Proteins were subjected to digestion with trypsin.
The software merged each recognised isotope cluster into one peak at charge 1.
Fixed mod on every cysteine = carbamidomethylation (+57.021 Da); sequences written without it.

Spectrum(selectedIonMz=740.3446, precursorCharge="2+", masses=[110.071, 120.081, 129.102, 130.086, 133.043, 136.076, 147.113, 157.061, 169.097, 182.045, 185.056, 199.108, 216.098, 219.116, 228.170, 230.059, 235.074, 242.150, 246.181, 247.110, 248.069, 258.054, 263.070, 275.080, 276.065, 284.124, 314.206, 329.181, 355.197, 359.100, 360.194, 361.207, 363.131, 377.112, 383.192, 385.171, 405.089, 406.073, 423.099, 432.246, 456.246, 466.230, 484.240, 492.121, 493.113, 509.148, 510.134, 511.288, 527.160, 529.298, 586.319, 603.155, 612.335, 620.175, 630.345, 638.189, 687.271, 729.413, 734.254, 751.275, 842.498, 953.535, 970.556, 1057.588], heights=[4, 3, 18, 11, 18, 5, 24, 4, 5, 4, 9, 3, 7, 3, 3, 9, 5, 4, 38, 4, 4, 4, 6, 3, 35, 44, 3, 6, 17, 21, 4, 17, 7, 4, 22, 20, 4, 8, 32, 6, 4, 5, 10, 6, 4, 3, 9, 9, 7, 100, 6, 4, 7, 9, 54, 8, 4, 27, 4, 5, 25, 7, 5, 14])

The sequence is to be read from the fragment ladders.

With a charge of 2+, the precursor at m/z 740.3446 amounts to 1478.675 Da as a neutral molecule.

We read the y series from the C-terminus, starting from water plus a proton (19.018):
y1 147.113: +128.095 = K
y2 246.181: +99.068 = V
y3 361.207: +115.026 = D
y4 432.246: +71.039 = A
y5 529.298: +97.052 = P
y6 630.345: +101.047 = T
y7 729.413: +99.068 = V
y8 842.498: +113.085 = L/I
y9 970.556: +128.058 = Q
y10 1057.588: +87.032 = S
Subtract the last y ion from the whole peptide (MH+): 422.09 = a gap, left open

b series from the N-terminal end, starting value H+ (1.007):
b2 276.065: +275.058 = a gap, perhaps C(+57.02) + D
b3 423.099: +147.034 = M(+15.99)
b4 510.134: +87.035 = S
b5 638.189: +128.055 = Q
b6 751.275: +113.086 = L/I

Together the steps give [275.058 Da]M[Oxidation]SQLVTPADVK, with each open stretch written as its mass. L stands for leucine or isoleucine, which have the same mass.

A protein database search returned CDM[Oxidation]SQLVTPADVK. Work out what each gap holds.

275.058 Da is C[Carbamidomethyl]D, whose residues add up to 275.058.
Calculated mass 1478.675 Da; observed 1478.675 Da.

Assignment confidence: 0.99
What each peak is:
y(1)-H2O: 129.102
y(1)-NH3: 130.086
a(1): 133.043
y(1): 147.113
internal-PA: 169.097
internal-TP: 199.108
internal-SQ: 216.098
y(2)-H2O: 228.170
internal-M[Oxidation]S: 235.074
internal-QL: 242.150
y(2): 246.181
a(2): 248.069
b(2)-H2O: 258.054
internal-DM[Oxidation]: 263.070
b(2): 276.065
internal-PAD: 284.124
internal-LVT: 314.206
internal-SQL: 329.181
b(3)-CH4SO: 359.100
y(3): 361.207
internal-M[Oxidation]SQ: 363.131
internal-PADV: 383.192
internal-TPAD: 385.171
b(3)-H2O: 405.089
b(3): 423.099
y(4): 432.246
b(4)-H2O: 492.121
b(4): 510.134
y(5)-H2O: 511.288
y(5): 529.298
y(6)-H2O: 612.335
b(5)-H2O: 620.175
y(6): 630.345
b(5): 638.189
y(7): 729.413
b(6)-NH3: 734.254
b(6): 751.275
y(8): 842.498
y(9)-NH3: 953.535
y(9): 970.556
y(10): 1057.588